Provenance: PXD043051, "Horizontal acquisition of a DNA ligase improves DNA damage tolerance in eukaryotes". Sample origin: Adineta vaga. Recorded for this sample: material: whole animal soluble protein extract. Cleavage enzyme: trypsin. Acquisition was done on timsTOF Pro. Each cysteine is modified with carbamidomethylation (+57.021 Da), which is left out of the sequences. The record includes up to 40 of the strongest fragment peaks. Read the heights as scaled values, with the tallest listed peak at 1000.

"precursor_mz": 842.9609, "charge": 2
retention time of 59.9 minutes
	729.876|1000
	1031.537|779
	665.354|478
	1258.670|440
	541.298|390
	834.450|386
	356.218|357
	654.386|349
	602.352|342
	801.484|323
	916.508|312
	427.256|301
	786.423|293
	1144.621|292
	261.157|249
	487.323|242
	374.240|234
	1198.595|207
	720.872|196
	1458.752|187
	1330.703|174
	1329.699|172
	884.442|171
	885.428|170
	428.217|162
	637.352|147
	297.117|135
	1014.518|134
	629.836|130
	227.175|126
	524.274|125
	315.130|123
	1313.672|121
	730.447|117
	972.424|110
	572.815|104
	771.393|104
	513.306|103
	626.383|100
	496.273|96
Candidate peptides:
1. LLEANIDDAKDLLNK (prob. 0.99)
Chemical formula: C73H125N19O26; Backbone bonds with an ion: 13 of 14; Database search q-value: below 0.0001; Observed mass: 1683.907 Da; Residues the ladder does not order: N14-K15
Explained peaks: 261.157 -> y2 | 374.240 -> y3 | 487.323 -> y4 | 602.352 -> y5 | 730.447 -> y6 | 801.484 -> y7 | 916.508 -> y8 | 1031.537 -> y9 | 1144.621 -> y10 | 572.815 -> y10^2 | 1258.670 -> y11 | 629.836 -> y11^2 | 1329.699 -> y12 | 665.354 -> y12^2 | 1458.752 -> y13 | 729.876 -> y13^2 | 786.423 -> y14^2 | 227.175 -> b2 | 356.218 -> b3 | 427.256 -> b4 | 541.298 -> b5 | 654.386 -> b6 | 884.442 -> b8 | 1198.595 -> b11 | 1014.518 -> y9-NH3 | 720.872 -> y13-H2O^2 | 524.274 -> b5-NH3 | 637.352 -> b6-NH3 | 513.306 -> a5 | 626.383 -> a6 | 834.450 -> precursor-NH3^2 | 297.117 -> int EAN-H2O | 315.130 -> int EAN | 428.217 -> int LEAN | 1330.703 -> y12 13C